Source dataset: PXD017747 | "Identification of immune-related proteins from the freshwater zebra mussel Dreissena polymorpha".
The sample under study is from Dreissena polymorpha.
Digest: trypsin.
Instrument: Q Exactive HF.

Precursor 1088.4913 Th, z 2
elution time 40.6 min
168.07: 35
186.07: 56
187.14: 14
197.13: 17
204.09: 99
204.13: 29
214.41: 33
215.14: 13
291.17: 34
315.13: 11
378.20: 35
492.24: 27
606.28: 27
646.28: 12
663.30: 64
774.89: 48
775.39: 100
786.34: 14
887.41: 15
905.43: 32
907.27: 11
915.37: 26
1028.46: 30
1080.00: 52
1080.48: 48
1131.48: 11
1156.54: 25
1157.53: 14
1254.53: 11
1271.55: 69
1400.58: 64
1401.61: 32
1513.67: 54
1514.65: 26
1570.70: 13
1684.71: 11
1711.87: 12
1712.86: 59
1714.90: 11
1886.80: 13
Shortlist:
1. NAEAERDELQDEIGNNSSGK, 99%
PTMs: none | Intensity explained: 44% | Source protein: Myosin motor domain-containing protein (DPMN_026642, A0A9D4RDQ0) | Residues: 1598-1617 | Organism: Dreissena polymorpha | Measured neutral mass: 2174.968 Da
Ions assigned:
  204.13 y2
  291.17 y3
  315.13 b3
  378.20 y4
  492.24 y5
  606.28 y6
  646.28 y7-NH3
  663.30 y7
  786.34 b7
  887.41 y9-H2O
  905.43 y9
  915.37 b8
  1028.46 b9
  1131.48 y11-NH3
  1254.53 b11-NH3
  1271.55 b11
  1400.58 b12
  1513.67 b13
  1570.70 b14